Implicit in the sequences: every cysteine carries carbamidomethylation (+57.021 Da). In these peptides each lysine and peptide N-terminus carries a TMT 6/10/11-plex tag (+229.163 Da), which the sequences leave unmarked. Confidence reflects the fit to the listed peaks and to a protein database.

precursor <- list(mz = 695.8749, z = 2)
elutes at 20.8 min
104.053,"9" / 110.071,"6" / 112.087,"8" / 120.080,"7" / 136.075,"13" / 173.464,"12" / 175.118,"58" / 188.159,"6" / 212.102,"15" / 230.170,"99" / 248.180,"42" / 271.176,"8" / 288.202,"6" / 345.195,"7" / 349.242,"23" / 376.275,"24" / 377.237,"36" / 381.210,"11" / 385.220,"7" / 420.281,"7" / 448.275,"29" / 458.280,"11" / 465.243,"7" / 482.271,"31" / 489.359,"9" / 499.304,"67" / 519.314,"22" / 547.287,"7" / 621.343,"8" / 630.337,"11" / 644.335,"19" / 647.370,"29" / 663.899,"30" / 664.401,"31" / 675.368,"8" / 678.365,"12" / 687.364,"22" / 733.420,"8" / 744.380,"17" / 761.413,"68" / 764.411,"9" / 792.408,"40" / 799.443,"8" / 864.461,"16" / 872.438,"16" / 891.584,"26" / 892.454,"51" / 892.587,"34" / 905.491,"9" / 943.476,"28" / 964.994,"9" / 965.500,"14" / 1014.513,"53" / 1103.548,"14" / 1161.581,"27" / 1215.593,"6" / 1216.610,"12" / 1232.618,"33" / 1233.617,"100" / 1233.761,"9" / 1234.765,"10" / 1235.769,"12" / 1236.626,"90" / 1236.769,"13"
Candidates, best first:
  FAAQNMPNLR - high
Modified residues: only the fixed ones
Share of listed intensity explained: 47%
Observed mass: 1389.735 Da
Residues the ladder does not order: P7-N8
Marked peaks: 230.170: intact tag, 761.413: b5, 175.118: y1, 1014.513: y9, 892.454: b6, 377.237: b1, 482.271: y4-NH3, 647.370: b4, 448.275: b2, 943.476: y8, 349.242: a1, 687.364: precursor-NH3++, 519.314: b3, 744.380: y6, 872.438: y7, 864.461: a6, 212.102: PN internal, 1103.548: b8, 630.337: y5, 104.053: immonium M, 733.420: a5, 271.176: y2-NH3, 112.087: immonium R-NH3, 420.281: a2, 120.080: immonium F, 385.220: y3-NH3, 288.202: y2

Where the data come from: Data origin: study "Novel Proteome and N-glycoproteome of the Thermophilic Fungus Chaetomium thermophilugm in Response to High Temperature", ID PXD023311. Organism(s): Thermochaetoides thermophila. Experimental condition: strain: CGMCC 3.17990; material: mycelium; medium: CCM medium; time: 3 days growth; temperature: 30, 50 and 55 °C mixed in one TMT set; fraction: 10. Protease: trypsin. Peptides were fragmented with HCD and the spectra were recorded on Q Exactive Plus.